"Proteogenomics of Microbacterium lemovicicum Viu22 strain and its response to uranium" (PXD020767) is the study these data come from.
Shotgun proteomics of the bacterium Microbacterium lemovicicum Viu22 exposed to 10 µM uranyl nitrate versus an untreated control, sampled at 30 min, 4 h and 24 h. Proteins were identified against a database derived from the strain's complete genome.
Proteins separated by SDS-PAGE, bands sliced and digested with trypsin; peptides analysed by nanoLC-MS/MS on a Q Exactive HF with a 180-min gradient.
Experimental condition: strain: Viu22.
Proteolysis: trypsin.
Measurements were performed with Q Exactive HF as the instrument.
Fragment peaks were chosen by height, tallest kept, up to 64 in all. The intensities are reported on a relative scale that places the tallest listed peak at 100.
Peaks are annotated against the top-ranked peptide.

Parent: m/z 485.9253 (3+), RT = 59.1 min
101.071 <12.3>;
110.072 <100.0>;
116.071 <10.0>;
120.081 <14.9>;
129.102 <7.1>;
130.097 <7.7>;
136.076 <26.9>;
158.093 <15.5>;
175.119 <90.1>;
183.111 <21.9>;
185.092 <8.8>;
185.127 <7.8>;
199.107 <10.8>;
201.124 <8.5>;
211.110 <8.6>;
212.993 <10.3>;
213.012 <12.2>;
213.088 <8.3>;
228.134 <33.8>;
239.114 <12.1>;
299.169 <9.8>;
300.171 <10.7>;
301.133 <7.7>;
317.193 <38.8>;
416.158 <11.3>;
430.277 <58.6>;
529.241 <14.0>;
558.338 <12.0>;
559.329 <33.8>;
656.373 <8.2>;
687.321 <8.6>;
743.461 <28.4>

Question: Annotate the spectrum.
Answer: {"y1+ +R": 175.12, "y3+ +AA": 317.19, "y4+ +L": 430.28, "y6+ +PE": 656.37, "b4+": 529.24, "y1-NH3+": 158.09, "b2-H2O+": 211.11, "a2+": 201.12, "int(SP)": 185.09, "int(LA)": 185.13, "int(DYH)": 416.16, "immonium H": 110.07, "immonium Y": 136.08}

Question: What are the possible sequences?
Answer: IDYHLASPELAAR (99%)

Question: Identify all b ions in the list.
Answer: b4.

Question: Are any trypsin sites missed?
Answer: No site was missed.